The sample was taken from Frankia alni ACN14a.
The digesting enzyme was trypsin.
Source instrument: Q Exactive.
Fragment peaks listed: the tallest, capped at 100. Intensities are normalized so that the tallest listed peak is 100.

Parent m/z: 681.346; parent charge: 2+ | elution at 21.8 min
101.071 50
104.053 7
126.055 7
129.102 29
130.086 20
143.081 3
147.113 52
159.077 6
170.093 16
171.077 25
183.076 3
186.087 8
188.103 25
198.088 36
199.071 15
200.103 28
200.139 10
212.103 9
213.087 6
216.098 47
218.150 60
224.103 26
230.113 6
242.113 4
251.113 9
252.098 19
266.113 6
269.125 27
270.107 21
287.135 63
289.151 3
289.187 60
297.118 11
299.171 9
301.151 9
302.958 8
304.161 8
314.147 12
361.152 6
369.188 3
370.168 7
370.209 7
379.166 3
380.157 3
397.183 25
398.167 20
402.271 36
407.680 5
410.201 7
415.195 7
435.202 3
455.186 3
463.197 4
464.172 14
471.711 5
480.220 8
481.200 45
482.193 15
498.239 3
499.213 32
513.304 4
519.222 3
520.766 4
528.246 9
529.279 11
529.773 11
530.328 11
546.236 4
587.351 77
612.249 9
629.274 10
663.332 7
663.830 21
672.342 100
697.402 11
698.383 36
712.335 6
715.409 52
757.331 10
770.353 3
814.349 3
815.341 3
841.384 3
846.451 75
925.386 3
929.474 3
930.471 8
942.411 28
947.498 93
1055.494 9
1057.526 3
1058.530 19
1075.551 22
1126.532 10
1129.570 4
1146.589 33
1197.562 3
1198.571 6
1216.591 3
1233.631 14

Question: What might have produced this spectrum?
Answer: QSAQTMQGQLAAK
Confidence in the match: 0.99

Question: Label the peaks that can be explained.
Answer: 101.07 a1 | 104.05 imm M | 129.10 y1-H2O | 130.09 y1-NH3 | 143.08 int. AA | 147.11 y1 | 159.08 int. SA | 186.09 int. QG | 188.10 a2 | 198.09 b2-H2O | 199.07 b2-NH3 | 200.10 int. AQ | 200.14 y2-H2O | 212.10 int. QT-H2O | 216.10 b2 | 218.15 y2 | 230.11 int. QT | 269.13 b3-H2O | 270.11 b3-NH3 | 287.14 b3 | 289.19 y3 | 299.17 int. GQL | 301.15 int. AQT | 314.15 int. QGQ | 361.15 int. QTM | 370.21 int. GQLA | 397.18 b4-H2O | 398.17 b4-NH3 | 402.27 y4 | 415.20 b4 | 499.21 b5-NH3 | 513.30 y5-NH3 | 529.28 y10-H2O 2+ | 529.77 y10-NH3 2+ | 530.33 y5 | 587.35 y6 | 629.27 b6-H2O | 672.34 precursor-H2O 2+ | 698.38 y7-NH3 | 715.41 y7 | 757.33 b7-H2O | 814.35 b8-H2O | 815.34 b8-NH3 | 846.45 y8 | 930.47 y9-NH3 | 942.41 b9-H2O | 947.50 y9 | 1055.49 b10-H2O | 1058.53 y10-NH3 | 1075.55 y10 | 1126.53 b11-H2O | 1129.57 y11-NH3 | 1146.59 y11 | 1197.56 b12-H2O | 1216.59 y12-NH3 | 1233.63 y12

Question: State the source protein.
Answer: Tellurium resistance protein (FRAAL4961, Q0RFY7), residues 9 to 21.

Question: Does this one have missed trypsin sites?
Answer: It has none.